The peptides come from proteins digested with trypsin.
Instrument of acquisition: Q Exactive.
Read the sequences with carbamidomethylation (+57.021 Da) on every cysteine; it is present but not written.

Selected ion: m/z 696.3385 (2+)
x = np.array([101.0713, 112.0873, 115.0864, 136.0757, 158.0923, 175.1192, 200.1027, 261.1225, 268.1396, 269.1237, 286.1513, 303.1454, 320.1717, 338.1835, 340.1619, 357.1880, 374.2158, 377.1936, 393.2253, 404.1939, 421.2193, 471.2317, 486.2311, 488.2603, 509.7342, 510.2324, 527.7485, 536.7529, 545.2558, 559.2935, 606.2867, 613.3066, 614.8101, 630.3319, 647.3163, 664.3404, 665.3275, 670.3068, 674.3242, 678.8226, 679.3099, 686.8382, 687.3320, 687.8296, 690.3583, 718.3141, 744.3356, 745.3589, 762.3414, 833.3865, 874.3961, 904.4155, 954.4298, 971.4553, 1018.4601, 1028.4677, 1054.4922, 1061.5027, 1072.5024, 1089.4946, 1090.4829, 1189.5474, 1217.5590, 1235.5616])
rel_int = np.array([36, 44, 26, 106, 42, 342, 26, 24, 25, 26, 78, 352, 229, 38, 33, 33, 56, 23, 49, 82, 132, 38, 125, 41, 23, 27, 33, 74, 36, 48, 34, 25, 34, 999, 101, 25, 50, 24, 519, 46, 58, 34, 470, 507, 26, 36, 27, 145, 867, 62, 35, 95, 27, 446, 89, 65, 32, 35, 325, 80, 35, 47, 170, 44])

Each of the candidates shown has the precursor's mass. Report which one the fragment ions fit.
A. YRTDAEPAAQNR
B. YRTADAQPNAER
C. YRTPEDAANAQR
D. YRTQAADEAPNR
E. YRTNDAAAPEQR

Answer: C
Matched b and y ion counts: 13 for A, 9 for B, 23 for C, 9 for D and 11 for E.

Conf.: 0.99
Assignments: 630.33 is y6, 762.34 is b6, 687.83 is precursor-NH3++, 687.33 is precursor-H2O++, 971.46 is y9, 303.15 is b2-NH3, 175.12 is y1, 1072.50 is y10, 320.17 is b2, 1217.56 is b11, 745.36 is y7, 421.22 is b3, 486.23 is y9++, 136.08 is imm. Y, 647.32 is b5, 904.42 is b8, 1018.46 is b9, 404.19 is b3-NH3, 1089.49 is b10, 286.15 is y2-NH3, 536.75 is y10++, 833.39 is b7, 374.22 is y3, 393.23 is a3, 559.29 is y5, 112.09 is imm. R-NH3, 158.09 is y1-NH3, 488.26 is y4, 471.23 is y4-NH3, 101.07 is imm. Q, 545.26 is b10++, 1061.50 is a10, 874.40 is y8, 614.81 is y11++, 606.29 is y11-NH3++, 527.75 is y10-H2O++, 357.19 is y3-NH3, 1054.49 is y10-H2O, 510.23 is b9++ isotope, 954.43 is y9-NH3, 744.34 is b6-H2O, 200.10 is int AQ, 613.31 is y6-NH3, 509.73 is b9++